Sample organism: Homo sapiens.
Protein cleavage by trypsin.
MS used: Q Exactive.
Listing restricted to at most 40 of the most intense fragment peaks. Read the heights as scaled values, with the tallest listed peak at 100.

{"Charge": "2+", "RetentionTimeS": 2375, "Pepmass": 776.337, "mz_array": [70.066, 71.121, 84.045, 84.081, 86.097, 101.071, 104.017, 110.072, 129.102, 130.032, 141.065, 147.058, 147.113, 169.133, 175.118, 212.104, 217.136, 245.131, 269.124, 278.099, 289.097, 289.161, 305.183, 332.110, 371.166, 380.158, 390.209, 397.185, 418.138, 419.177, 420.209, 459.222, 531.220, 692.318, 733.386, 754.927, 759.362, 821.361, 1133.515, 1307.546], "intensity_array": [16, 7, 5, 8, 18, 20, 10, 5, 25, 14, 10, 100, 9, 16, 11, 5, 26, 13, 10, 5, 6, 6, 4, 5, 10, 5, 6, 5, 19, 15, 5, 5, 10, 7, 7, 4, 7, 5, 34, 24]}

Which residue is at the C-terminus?
R (arginine).

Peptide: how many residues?
Length: 12 residues.

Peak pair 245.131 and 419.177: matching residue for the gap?
Subtraction gives 174.046, which matches the residue mass of cysteine (C) with propionamide (174.046).

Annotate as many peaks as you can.
immonium P 70.066
immonium E-H2O 84.045
immonium L/I 86.097
immonium Q 101.071
y(1) 175.118
a(2) 217.136
b(2) 245.131
y(2) 289.161
y(3) 390.209
b(3) 419.177
y(5) 692.318
y(6) 821.361
y(10) 1307.546

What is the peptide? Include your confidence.
IMC(pam)PSQEC(pam)QTNR (99%)

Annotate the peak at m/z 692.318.
That peak, m/z 692.318, is y(5): the last 5 residues (CQTNR), charge 1+.

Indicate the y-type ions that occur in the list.
y1, y2, y3, y5, y6 and y10.

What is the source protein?
DNA replication licensing factor MCM7 (MCM7, P33993), residues 204 to 215.

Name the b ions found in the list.
b2 and b3.